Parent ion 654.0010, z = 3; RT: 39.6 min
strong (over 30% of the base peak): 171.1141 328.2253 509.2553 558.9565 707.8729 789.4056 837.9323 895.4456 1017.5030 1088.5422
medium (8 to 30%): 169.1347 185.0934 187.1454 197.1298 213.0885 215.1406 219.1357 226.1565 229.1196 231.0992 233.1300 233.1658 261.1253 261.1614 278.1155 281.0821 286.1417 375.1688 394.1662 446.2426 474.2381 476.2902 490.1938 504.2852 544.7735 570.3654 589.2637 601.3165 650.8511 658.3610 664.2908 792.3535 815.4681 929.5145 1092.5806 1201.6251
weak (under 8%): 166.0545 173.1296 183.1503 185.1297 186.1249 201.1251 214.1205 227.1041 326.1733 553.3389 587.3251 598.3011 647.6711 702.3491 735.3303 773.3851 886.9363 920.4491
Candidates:
- GLDPYNVLAPKGASGTRED (almost certain, 99%)
Modifications: none | Formula: C84H134N24O30 | Cleavages seen: 12 of 18 | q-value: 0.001 | From protein: Cytochrome c oxidase subunit 5B, mitochondrial (COX5B, P10606) | Position in protein: 58-76 | Protein's organism: Homo sapiens | Neutral mass: 1958.981 Da | Residues the ladder does not order: G1-L2, S14-D19
Peak labels: y6 = 664.2908 | y7 = 735.3303 | y8 = 792.3535 | y9 = 920.4491 | y10 = 1017.5030 | y10++ = 509.2553 | y11 = 1088.5422 | y11++ = 544.7735 | y12 = 1201.6251 | y12++ = 601.3165 | y13++ = 650.8511 | y14++ = 707.8729 | y15++ = 789.4056 | y16++ = 837.9323 | y16+++ = 558.9565 | y17++ = 895.4456 | b2 = 171.1141 | b3 = 286.1417 | y17-NH3++ = 886.9363 | DP-CO internal = 185.0934 | LA internal = 185.1297 | KG internal = 186.1249 | LD-CO internal = 201.1251 | DP internal = 213.0885 | NV internal = 214.1205 | PK internal = 226.1565 | LD internal = 229.1196 | PY-CO internal = 233.1300 | PY internal = 261.1253 | YN internal = 278.1155 | LDP internal = 326.1733 | PYN internal = 375.1688 | PYNV internal = 474.2381 | DPYN internal = 490.1938 | PYNVL internal = 587.3251 | PYNVLA internal = 658.3610

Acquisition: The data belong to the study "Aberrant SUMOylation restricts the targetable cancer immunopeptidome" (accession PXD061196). The specimen is from Homo sapiens. Sample conditions: strain: Karpas-1106P; material: cells (cell line); health: primary mediastinal large B-cell lymphoma; extract: HLA class-I bound peptides (W6/32 immunopurification). No enzymatic digestion preceded the measurement of these peptides. Spectra from Q Exactive, fragmentation method HCD.